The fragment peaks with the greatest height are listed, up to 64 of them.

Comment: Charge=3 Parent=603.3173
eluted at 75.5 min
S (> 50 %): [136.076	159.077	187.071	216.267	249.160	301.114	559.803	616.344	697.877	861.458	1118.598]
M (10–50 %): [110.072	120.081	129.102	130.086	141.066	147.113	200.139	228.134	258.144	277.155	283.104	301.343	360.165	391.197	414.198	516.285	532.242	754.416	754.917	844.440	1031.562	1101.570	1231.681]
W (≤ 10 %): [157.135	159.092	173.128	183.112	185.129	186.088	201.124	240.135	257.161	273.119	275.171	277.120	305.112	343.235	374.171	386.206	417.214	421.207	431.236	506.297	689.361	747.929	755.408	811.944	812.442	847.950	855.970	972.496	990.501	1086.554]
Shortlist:
1. DANLYISGLPRTMTQK | 99%
Modifications: none; Chemical formula: C78H130N22O25S; Theoretical neutral mass: 1806.9298 Da; Mass error: +0.1 ppm; Share of listed intensity explained: 81%; Bond coverage: 9 of 15; Protein: ELAV-like protein 1 (Elavl1, P70372); Organism: Mus musculus; Order taken from the database: D1-A2, G8-L9, P10-T14
Matched peaks: {"y1-H2O": 129.102, "y1-NH3": 130.086, "immonium Y": 136.076, "y1": 147.113, "a2": 159.077, "internal-IS-CO": 173.128, "internal-IS-H2O": 183.112, "internal-AN": 186.088, "b2": 187.071, "internal-NL-CO": 200.139, "internal-IS": 201.124, "internal-NL": 228.134, "internal-LY-CO": 249.160, "y2-H2O": 257.161, "y2-NH3": 258.144, "a3": 273.119, "y2": 275.171, "internal-LY": 277.155, "b3-H2O": 283.104, "b3": 301.114, "a4": 386.206, "internal-NLY": 391.197, "b4": 414.198, "internal-YISG": 421.207, "y7++": 431.236, "y9++": 516.285, "y10++": 559.803, "y11++": 616.344, "y12-NH3++": 689.361, "y12++": 697.877, "y13++": 754.416, "y13++ M+1": 754.917, "y7-NH3": 844.440, "y7": 861.458, "y9": 1031.562, "y10-NH3": 1101.570, "y10": 1118.598, "y11": 1231.681}

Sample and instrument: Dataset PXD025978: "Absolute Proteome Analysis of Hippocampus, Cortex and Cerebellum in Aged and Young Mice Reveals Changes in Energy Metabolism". The specimen is from Mus musculus. Sample details: strain: C57BL/10J; extract: SDS lysate, MED FASP LysC and trypsin digest. Proteins were digested with trypsin. The mass spectrometer used was Q Exactive HF, with HCD as the fragmentation method.